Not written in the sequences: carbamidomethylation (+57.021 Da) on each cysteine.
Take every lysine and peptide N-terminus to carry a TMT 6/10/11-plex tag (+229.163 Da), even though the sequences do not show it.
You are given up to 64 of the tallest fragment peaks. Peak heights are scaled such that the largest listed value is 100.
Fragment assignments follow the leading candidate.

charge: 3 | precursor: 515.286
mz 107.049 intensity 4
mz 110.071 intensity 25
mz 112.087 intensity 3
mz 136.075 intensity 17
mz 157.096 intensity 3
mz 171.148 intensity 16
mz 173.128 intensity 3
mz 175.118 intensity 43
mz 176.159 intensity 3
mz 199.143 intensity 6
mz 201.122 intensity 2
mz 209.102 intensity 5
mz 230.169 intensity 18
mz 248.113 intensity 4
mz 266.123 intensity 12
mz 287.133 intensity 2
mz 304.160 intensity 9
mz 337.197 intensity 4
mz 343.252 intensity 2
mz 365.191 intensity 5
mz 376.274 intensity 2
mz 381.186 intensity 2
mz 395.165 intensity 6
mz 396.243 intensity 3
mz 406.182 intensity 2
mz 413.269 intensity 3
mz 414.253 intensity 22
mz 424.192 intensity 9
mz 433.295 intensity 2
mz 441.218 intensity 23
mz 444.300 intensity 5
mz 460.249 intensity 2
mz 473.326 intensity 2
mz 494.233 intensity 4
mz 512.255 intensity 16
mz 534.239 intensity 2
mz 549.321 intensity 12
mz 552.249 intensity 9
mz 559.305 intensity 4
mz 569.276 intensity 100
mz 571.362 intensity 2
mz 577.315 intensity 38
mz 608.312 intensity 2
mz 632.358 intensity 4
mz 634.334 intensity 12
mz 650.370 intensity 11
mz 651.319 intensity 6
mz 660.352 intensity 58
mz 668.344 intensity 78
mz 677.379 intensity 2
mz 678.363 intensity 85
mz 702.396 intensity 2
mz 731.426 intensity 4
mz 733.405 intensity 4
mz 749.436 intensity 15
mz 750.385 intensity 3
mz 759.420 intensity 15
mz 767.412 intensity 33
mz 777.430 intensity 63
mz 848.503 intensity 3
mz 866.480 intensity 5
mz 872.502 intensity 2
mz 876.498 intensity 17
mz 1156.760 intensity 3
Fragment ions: 110.071 is H immonium; 112.087 is R-NH3 immonium; 136.075 is Y immonium; 157.096 is internal VG; 171.148 is internal VV-CO; 173.128 is internal TV-CO; 175.118 is y1; 199.143 is internal VV; 201.122 is internal TV; 209.102 is internal AH; 230.169 is intact tag; 266.123 is internal GAH; 287.133 is y2-NH3; 304.160 is y2; 365.191 is internal VGAH; 395.165 is internal GAHE; 396.243 is b2-H2O; 414.253 is b2; 424.192 is y3-NH3; 441.218 is y3; 512.255 is y4; 549.321 is a3; 552.249 is y5-NH3; 559.305 is b3-H2O; 569.276 is y5; 577.315 is b3; 650.370 is a4; 651.319 is y6-NH3; 660.352 is b4-H2O; 668.344 is y6; 678.363 is b4; 749.436 is a5; 750.385 is y7-NH3; 759.420 is b5-H2O; 767.412 is y7; 777.430 is b5; 848.503 is a6; 866.480 is y8; 876.498 is b6
Sequence: PSYTVVVGAHER
Posterior probability: 0.99
Could also be: none close
Mods: only the fixed ones; Chemical formula: C66[13C]4H111N18[15N]O20; Bond coverage: 10 of 11; Taxon: Nematostella vectensis; Stretches of unproven order: P1-S2

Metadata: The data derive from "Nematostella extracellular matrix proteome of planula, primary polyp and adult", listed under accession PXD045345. The sample material stems from Nematostella vectensis. Protease used: trypsin. Note that the instrument was Q Exactive.